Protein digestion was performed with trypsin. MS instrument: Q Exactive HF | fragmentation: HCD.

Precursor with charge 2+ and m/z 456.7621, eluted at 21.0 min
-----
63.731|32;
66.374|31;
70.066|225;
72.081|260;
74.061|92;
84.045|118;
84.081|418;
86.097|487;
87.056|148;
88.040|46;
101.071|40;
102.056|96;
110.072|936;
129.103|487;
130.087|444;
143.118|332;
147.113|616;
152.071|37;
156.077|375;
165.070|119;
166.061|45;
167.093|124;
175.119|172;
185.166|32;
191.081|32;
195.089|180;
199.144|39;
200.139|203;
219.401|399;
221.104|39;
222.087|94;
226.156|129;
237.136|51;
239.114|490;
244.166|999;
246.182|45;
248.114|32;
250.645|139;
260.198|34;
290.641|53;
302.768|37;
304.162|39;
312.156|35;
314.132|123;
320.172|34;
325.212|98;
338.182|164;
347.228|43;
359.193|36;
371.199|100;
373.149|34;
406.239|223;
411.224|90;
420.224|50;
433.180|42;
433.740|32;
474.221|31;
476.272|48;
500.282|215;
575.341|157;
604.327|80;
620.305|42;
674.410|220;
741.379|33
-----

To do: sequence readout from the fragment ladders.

From precursor m/z 456.7621 and charge 2+, the neutral mass comes to 911.510 Da.

Stepping through the y ions from the C-terminus, beginning from water plus a proton (19.018):
y1 147.113: +128.095 = K
y2 246.182: +99.069 = V
y3 347.228: +101.046 = T
y4 476.272: +129.044 = E
y5 575.341: +99.069 = V
y6 674.410: +99.069 = V
Spacing between the final y ion and MH+: 238.11 = tentatively H + T, order unknown

b series (read from the N-terminus; start 1.007, a proton):
b2 239.114: +238.107 = tentatively H + T, order unknown
b3 338.182: +99.068 = V

Combined: <gap 238.107>VVETVK. These steps give only the mass of each gap.

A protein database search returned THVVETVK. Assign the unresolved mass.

TH accounts for the 238.107 gap (calc. 238.107).
Calculated mass 911.508 Da; observed 911.510 Da.

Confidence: confident, 99%
Peak annotations:
72.08 → immonium V
74.06 → a_1
84.05 → immonium E-H2O
84.08 → immonium K-NH3
102.06 → immonium E
110.07 → immonium H
129.10 → y_1-H2O
130.09 → y_1-NH3
147.11 → y_1
221.10 → b_2-H2O
239.11 → b_2
246.18 → y_2
320.17 → b_3-H2O
338.18 → b_3
347.23 → y_3
406.24 → y_7++
476.27 → y_4
575.34 → y_5
674.41 → y_6